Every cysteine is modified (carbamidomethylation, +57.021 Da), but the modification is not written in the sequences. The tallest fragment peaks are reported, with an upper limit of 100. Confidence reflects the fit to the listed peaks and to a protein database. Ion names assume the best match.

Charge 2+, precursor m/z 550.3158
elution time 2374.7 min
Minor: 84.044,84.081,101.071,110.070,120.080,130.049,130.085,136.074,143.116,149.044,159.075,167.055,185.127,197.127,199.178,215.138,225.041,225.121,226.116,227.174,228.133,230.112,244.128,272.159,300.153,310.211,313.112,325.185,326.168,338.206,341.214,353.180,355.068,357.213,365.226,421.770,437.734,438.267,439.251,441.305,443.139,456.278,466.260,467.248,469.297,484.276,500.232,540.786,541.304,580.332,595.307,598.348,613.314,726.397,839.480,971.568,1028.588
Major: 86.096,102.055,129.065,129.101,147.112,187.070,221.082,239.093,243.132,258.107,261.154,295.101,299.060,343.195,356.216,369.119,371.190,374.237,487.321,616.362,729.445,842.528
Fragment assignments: 147.112 y(1) +K; 261.154 y(2) +N; 374.237 y(3) +I; 487.321 y(4) +I; 616.362 y(5) +E; 729.445 y(6) +I; 365.226 y(6)^2; 842.528 y(7) +I; 421.770 y(7)^2; 971.568 y(8) +E; 1028.588 y(9) +G; 129.065 b(2) +AG; 258.107 b(3) +E; 371.190 b(4) +I; 484.276 b(5) +I; 613.314 b(6) +E; 726.397 b(7) +I; 839.480 b(8) +I; 129.101 y(1)-18; 130.085 y(1)-17; 244.128 y(2)-17; 357.213 y(3)-17; 598.348 y(5)-18; 353.180 b(4)-18; 466.260 b(5)-18; 595.307 b(6)-18; 101.071 a(2); 230.112 a(3); 343.195 a(4); 456.278 a(5); 159.075 internal-GE-28; 187.070 internal-GE; 199.178 internal-II-28; 215.138 internal-EI-28; 225.121 internal-EI-18; 227.174 internal-II; 228.133 internal-IN; 243.132 internal-EI; 300.153 internal-GEI; 338.206 internal-EII-18; 341.214 internal-IIN; 356.216 internal-EII; 469.297 internal-IIEI; 84.044 immonium E-18; 84.081 immonium K-17; 86.096 immonium L/I; 102.055 immonium E
Candidate: AGEIIEIINK
Reliability: 99%
PTMs: none
Chemical formula: C49H86N12O16
Matched intensity: 75%
From protein: Nucleoside diphosphate kinase homolog 7 (NME7, Q9Y5B8)
Position in protein: 106-115
Measured neutral mass: 1098.617 Da
Order not shown by the fragments: none

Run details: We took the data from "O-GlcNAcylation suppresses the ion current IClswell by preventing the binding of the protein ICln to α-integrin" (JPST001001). The material is from Homo sapiens. The study asks how O-GlcNAcylation of the protein ICln controls the swelling-activated chloride current IClswell and regulatory volume decrease in a human renal cell line. ICln was immunoprecipitated and the gel band analysed by mass spectrometry to find O-GlcNAcylated residues. The deposit holds a single immunoprecipitate band and its identification result. Enzyme used for proteolysis: trypsin. The peptides were measured on Q Exactive.